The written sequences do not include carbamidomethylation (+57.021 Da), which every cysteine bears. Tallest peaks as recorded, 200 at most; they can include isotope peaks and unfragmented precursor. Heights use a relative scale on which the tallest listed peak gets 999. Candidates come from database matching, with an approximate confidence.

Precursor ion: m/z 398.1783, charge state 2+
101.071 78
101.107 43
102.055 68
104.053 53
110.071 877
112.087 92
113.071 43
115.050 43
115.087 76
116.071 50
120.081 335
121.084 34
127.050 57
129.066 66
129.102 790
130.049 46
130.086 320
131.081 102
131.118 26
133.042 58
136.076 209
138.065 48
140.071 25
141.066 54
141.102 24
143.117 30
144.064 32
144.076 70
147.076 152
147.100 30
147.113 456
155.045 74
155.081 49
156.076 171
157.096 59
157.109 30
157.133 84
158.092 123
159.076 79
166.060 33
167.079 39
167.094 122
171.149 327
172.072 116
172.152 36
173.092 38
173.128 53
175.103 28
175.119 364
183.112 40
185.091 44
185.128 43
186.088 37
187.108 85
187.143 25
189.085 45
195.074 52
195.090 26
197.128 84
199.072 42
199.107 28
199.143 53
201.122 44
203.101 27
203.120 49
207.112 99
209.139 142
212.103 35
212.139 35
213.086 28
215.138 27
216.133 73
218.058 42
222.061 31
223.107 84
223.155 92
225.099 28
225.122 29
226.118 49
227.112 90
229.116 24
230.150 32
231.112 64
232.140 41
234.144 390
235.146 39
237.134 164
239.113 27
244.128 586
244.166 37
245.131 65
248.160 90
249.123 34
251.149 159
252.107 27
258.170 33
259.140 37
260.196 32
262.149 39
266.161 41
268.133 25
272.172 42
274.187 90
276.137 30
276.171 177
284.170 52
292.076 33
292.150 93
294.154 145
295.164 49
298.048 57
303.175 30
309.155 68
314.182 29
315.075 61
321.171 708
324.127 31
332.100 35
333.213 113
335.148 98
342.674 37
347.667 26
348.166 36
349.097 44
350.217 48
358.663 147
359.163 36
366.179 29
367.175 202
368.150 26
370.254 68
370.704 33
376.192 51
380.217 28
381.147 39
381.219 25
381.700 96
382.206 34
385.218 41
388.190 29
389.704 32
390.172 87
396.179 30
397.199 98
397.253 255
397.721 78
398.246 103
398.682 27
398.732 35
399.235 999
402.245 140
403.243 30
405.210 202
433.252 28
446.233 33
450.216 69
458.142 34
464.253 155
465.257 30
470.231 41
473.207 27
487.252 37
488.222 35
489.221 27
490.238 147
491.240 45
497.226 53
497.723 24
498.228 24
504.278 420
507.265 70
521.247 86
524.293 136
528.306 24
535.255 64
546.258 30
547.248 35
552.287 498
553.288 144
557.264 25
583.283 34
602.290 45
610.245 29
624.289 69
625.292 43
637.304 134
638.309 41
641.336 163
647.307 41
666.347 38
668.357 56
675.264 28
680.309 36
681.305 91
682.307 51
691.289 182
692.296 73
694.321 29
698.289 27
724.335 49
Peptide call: NGCMVSK [90%]
Elemental formula: C30H54N10O11S2; Precursor mass error: +0.7 ppm; Order taken from the database: none
Ions assigned: 101.107 -> immonium K, 104.053 -> immonium M, 129.102 -> y1-H2O, 130.086 -> y1-NH3, 133.042 -> immonium C(cam), 144.076 -> a2, 147.113 -> y1, 155.045 -> b2-NH3, 172.072 -> b2, 216.133 -> y2-H2O, 234.144 -> y2, 235.146 -> y2 isotope, 315.075 -> b3-NH3, 332.100 -> b3, 333.213 -> y3, 464.253 -> y4, 465.257 -> y4 isotope, 624.289 -> y5, 625.292 -> y5 isotope, 681.305 -> y6, 682.307 -> y6 isotope

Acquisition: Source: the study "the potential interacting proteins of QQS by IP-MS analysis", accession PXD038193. Biological source: Arabidopsis thaliana. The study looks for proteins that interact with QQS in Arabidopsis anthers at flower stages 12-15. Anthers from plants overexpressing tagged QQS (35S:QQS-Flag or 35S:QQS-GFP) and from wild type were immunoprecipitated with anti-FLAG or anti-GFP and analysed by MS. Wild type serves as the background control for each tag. Conditions of this sample: material: anthers; time: flower stage 12-15; genotype: QQS overexpression (35S:QQS-Flag); extract: anti-FLAG immunoprecipitation. Digestion: trypsin. Instrument: LTQ, HCD.